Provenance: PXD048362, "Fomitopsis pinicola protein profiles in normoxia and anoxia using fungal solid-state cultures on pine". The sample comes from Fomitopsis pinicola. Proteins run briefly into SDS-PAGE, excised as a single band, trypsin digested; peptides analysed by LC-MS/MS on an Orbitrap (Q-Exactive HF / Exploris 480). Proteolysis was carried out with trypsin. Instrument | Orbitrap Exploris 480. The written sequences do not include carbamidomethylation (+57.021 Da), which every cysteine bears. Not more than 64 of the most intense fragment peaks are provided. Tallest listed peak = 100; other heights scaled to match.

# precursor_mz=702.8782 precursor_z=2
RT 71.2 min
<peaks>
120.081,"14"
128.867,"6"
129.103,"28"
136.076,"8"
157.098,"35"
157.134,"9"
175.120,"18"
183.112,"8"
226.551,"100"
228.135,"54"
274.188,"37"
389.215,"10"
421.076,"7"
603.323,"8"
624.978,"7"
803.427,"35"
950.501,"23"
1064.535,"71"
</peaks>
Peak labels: immonium F 120.081 | a2 129.103 | b2 157.098 | y1 175.120 | b3 228.135 | y2 274.188 | y3 389.215 | y7 803.427 | y8 950.501 | y9 1064.535
Leading candidate: GVAINFVTVDDVR
Assignment confidence: almost certain
Modified residues: none | Calculated mass: 1403.7409 Da | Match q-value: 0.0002 | Neutral mass: 1403.742 Da | Residues whose order the peaks leave open: G1-V2, V7-D10